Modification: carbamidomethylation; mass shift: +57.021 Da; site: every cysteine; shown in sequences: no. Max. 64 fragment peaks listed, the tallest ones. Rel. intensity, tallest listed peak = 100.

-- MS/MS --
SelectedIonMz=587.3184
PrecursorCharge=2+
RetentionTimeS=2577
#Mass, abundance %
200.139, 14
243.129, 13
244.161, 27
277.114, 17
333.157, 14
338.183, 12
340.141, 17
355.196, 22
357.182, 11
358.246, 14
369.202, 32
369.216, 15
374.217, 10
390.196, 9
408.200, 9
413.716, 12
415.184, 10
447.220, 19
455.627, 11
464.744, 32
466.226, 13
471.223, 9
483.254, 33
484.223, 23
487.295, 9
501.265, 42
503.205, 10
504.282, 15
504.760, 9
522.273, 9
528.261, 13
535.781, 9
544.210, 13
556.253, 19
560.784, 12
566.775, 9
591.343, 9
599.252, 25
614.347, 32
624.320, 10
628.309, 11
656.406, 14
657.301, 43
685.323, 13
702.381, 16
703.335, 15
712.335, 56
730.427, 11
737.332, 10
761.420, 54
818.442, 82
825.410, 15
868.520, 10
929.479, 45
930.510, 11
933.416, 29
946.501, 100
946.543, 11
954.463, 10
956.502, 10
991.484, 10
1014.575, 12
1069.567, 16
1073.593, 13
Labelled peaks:
y2 +PK	244.16
y4 +EQ	501.27
y5 +L	614.35
y6 +F	761.42
y7 +G	818.44
y8 +Q	946.50
y3-NH3	355.20
y4-H2O	483.25
y8-NH3	929.48
y8-H2O++	464.74
b3-H2O	338.18
a2	200.14
int(QGF)	333.16
int(GFLE)	447.22
Proposed sequence: NLQGFLEQPK, 99%
Elemental formula: C53H84N14O16
Theoretical neutral mass: 1172.6190 Da
Error: +2.8 ppm
Share of listed intensity explained: 42%
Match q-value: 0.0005
Organism: Homo sapiens
Residues whose order the peaks leave open: N1-L2, E7-Q8, P9-K10

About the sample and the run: The origin of the sample is Homo sapiens. Experimental condition: strain: FreeStyle 293-F; material: cells; treatment: vehicle (DMSO); time: 10 min. Proteins were proteolysed with trypsin.